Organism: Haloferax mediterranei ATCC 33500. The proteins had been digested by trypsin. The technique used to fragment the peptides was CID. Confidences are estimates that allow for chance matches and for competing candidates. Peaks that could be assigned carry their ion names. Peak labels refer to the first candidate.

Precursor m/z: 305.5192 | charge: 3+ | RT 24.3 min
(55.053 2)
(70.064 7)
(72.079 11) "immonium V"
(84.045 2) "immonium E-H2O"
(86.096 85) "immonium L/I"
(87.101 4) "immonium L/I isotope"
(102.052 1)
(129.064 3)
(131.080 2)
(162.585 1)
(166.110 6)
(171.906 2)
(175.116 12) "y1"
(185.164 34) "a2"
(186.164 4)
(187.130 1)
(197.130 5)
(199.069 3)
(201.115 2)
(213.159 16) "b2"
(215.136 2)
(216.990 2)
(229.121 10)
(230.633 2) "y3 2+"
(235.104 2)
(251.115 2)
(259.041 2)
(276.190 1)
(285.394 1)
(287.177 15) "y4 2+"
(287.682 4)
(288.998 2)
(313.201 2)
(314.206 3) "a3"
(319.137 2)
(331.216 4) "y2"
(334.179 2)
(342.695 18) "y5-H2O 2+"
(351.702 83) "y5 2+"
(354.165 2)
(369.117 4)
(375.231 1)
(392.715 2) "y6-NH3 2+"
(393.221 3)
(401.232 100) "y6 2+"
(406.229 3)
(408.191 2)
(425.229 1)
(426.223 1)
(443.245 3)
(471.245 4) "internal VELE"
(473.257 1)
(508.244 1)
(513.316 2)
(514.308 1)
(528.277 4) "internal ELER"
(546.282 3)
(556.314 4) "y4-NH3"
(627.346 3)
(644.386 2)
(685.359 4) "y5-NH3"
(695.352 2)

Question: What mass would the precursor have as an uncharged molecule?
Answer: 913.536 Da, found by subtracting 1.00728 from the m/z and multiplying the difference by 3.

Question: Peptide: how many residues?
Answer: Peptide length = 7 residues.

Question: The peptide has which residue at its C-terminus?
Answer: Arginine, symbol R.

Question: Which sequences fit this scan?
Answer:
#1 LVELERR, 0.99

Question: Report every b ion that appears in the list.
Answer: b2.

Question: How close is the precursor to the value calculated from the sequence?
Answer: The error is +1.4 ppm relative to the theoretical m/z of 305.5188.

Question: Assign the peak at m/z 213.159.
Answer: m/z 213.159 = b2; the first 2 residues (LV), charge 1+.

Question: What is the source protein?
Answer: Poly(3-hydroxyalkanoate) polymerase subunit PhaE (phaE, I3R9Z3), residues 157 to 163.